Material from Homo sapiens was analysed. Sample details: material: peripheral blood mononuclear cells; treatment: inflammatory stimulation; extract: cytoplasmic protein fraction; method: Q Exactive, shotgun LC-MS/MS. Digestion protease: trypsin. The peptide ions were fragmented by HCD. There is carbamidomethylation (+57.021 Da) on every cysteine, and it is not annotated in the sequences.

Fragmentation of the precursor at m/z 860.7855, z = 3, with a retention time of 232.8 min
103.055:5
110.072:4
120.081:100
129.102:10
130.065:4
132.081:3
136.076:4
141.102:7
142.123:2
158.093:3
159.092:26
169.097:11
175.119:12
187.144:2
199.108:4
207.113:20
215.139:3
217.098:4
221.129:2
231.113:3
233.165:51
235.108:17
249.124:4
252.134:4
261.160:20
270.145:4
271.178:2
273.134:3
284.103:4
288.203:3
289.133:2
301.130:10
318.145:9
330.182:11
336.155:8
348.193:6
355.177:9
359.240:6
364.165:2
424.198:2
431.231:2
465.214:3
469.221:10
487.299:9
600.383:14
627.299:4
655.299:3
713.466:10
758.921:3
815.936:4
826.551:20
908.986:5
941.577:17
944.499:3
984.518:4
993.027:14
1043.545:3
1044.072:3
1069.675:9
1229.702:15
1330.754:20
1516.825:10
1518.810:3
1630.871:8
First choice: LFSFTPAWNWTCKDLLLQALR (0.99)
PTMs: only the fixed ones
Chemical formula: C122H182N30O30S
Calculated monoisotopic mass: 2579.3359 Da
Share of listed intensity explained: 90%
Organism: Homo sapiens
Residues whose order the peaks leave open: L1-F2
Peak annotations:
103.055:5 <?>
110.072:4 <?>
120.081:100 <imm F>
129.102:10 <?>
130.065:4 <?>
132.081:3 <?>
136.076:4 <?>
141.102:7 <internal PA-CO>
142.123:2 <?>
158.093:3 <y1-NH3>
159.092:26 <imm W>
169.097:11 <internal PA>
175.119:12 <y1>
187.144:2 <?>
199.108:4 <internal TP>
207.113:20 <internal FS-CO>
215.139:3 <?>
217.098:4 <internal FS-H2O>
221.129:2 <internal FT-CO>
231.113:3 <internal FT-H2O>
233.165:51 <a2>
235.108:17 <internal FS>
249.124:4 <internal FT>
252.134:4 <internal TPA-H2O>
261.160:20 <b2>
270.145:4 <internal TPA>
271.178:2 <y2-NH3>
273.134:3 <internal WN-CO>
284.103:4 <?>
288.203:3 <y2>
289.133:2 <internal CK>
301.130:10 <internal WN>
318.145:9 <internal SFT-H2O>
330.182:11 <b3-H2O>
336.155:8 <internal SFT>
348.193:6 <b3>
355.177:9 <internal PAW>
359.240:6 <y3>
364.165:2 <?>
424.198:2 <?>
431.231:2 <?>
465.214:3 <?>
469.221:10 <internal PAWN>
487.299:9 <y4>
600.383:14 <y5>
627.299:4 <?>
655.299:3 <internal PAWNW>
713.466:10 <y6>
758.921:3 <y12^2>
815.936:4 <y13^2>
826.551:20 <y7>
908.986:5 <y14^2>
941.577:17 <y8>
944.499:3 <y15^2>
984.518:4 <y16-NH3^2>
993.027:14 <y16^2>
1043.545:3 <y17^2>
1044.072:3 <?>
1069.675:9 <y9>
1229.702:15 <y10>
1330.754:20 <y11>
1516.825:10 <y12>
1518.810:3 <?>
1630.871:8 <y13>